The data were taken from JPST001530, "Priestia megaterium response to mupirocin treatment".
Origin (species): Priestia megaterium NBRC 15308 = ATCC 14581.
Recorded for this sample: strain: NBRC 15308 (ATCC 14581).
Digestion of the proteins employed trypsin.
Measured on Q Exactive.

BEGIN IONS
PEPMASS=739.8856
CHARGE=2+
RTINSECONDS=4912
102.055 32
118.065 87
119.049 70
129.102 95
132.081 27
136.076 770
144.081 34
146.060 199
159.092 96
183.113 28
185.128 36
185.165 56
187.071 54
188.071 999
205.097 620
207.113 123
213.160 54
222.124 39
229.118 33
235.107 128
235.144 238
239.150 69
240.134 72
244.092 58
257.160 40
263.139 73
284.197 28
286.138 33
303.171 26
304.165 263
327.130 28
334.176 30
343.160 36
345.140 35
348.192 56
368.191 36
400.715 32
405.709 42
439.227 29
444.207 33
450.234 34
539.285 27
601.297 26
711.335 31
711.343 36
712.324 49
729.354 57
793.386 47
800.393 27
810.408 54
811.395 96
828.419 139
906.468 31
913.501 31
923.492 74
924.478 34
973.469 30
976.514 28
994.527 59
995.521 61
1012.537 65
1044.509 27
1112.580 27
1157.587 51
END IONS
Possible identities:
1. QKQTGGEVLAYVW: 99%
Chemical formula: C68H103N17O20; Theoretical neutral mass: 1477.7565 Da; Mass error: +0.1 ppm; Explained intensity: 65%; Bond coverage: 6 of 12; Source protein: Small ribosomal subunit protein uS8 (rpsH, A0A0B6ACC3); Location: 120-132; Neutral mass: 1477.757 Da; Residues the ladder does not order: Q1-K2, Q3-E7, L9-A10
Peaks accounted for: 102.055 (E immonium), 136.076 (Y immonium), 159.092 (W immonium), 185.128 (LA internal), 185.165 (VL-CO internal), 187.071 (GE internal), 205.097 (y1), 207.113 (AY-CO internal), 213.160 (VL internal), 229.118 (EV internal), 235.107 (AY internal), 235.144 (YV-CO internal), 239.150 (b2-H2O), 240.134 (b2-NH3), 244.092 (GGE internal), 257.160 (b2), 263.139 (YV internal), 284.197 (VLA internal), 286.138 (GEV internal), 304.165 (y2), 334.176 (AYV internal), 343.160 (GGEV internal), 345.140 (TGGE internal), 348.192 (LAY internal), 368.191 (b3-NH3), 405.709 (b8-H2O++), 711.343 (b7-H2O), 712.324 (b7-NH3), 729.354 (b7), 810.408 (b8-H2O), 811.395 (b8-NH3), 828.419 (b8), 923.492 (b9-H2O), 924.478 (b9-NH3), 994.527 (b10-H2O), 995.521 (b10-NH3), 1012.537 (b10), 1157.587 (b11-H2O)